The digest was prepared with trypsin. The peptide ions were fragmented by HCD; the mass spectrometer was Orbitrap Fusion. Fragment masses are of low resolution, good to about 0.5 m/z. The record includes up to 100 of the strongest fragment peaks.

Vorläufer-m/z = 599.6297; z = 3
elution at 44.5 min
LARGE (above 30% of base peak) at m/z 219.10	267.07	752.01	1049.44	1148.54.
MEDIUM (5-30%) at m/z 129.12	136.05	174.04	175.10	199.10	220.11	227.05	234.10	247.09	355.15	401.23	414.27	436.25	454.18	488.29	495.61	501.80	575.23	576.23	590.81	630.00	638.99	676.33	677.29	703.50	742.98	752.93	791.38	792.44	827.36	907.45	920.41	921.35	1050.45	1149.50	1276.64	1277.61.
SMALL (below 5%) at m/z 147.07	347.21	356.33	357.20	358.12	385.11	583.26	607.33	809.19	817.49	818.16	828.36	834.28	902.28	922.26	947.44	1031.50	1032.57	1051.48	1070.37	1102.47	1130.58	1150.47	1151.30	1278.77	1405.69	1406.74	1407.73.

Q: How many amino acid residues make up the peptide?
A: It has 15 residues.

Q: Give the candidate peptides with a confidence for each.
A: YMPEKVEEDTSSILR (prob. 99%)

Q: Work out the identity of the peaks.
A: 136.05 imm(Y), 175.10 y1, 267.07 a2, 401.23 y3, 488.29 y4, 501.80 y13^3+, 575.23 y5 or y10^2+, 638.99 y11^2+, 676.33 y6, 677.29 y6 13C, 703.50 y12^2+, 742.98 y13-H2O^2+, 752.01 y13^2+, 791.38 y7, 792.44 y7 13C, 817.49 y14^2+, 920.41 y8, 921.35 y8 13C, 1031.50 y9-H2O, 1032.57 y9-H2O 13C, 1049.44 y9, 1050.45 y9 13C, 1148.54 y10, 1149.50 y10 13C, 1276.64 y11, 1277.61 y11 13C, 1405.69 y12, 1406.74 y12 13C